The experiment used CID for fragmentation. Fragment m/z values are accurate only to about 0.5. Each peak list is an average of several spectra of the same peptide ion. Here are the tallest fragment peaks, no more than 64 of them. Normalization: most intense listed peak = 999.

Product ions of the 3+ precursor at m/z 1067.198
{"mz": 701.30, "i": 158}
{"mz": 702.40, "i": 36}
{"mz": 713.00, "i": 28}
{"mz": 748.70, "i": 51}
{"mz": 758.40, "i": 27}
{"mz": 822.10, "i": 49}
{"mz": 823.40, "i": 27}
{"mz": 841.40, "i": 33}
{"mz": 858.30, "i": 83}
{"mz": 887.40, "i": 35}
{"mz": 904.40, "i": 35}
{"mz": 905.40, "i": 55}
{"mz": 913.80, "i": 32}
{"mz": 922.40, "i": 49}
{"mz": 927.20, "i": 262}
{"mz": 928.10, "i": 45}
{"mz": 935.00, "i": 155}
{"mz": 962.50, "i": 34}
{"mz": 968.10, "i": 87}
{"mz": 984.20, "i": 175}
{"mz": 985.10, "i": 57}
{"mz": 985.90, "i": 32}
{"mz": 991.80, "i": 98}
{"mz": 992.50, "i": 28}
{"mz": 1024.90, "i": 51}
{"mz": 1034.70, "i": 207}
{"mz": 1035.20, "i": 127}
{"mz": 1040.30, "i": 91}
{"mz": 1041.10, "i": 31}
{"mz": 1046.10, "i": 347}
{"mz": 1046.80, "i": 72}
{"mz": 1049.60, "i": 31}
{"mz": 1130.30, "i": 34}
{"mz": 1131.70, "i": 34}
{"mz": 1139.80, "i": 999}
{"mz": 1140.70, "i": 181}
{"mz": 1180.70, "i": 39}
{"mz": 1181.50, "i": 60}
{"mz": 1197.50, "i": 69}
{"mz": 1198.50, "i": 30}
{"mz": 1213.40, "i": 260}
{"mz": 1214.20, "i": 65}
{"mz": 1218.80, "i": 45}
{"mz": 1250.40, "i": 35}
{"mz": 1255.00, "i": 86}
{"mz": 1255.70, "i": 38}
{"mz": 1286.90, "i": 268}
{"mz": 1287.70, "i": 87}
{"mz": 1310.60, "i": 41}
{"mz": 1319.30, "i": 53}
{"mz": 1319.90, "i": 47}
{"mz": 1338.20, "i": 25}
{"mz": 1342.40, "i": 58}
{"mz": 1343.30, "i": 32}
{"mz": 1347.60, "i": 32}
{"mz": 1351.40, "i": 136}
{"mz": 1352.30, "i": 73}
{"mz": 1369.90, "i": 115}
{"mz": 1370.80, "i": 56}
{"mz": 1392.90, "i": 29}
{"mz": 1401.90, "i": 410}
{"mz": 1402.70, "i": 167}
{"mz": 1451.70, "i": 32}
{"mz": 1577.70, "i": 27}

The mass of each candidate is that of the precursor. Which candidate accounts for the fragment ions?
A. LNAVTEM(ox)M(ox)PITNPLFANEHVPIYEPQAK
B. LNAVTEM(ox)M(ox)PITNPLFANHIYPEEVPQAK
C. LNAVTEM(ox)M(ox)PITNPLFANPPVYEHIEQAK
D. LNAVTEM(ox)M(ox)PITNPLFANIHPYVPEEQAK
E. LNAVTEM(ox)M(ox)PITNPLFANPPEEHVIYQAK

D, peptide LNAVTEM(ox)M(ox)PITNPLFANIHPYVPEEQAK.

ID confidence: very strong
Explained peaks:
701.30	y(6)
1197.50	y(10)
1310.60	y(11)
822.10	y(14)^2
927.20	y(16)^2
984.20	y(17)^2
1034.70	y(18)^2
1139.80	y(20)^2
1213.40	y(21)^2
1286.90	y(22)^2
858.30	y(22)^3
1351.40	y(23)^2
1401.90	y(24)^2
935.00	y(24)^3
968.10	y(25)^3
991.80	y(26)^3
922.40	b(8)
1347.60	b(12)
758.40	b(7)-NH3
904.40	b(8)-H2O
905.40	b(8)-NH3
702.40	y(6) iso1
1198.50	y(10) iso1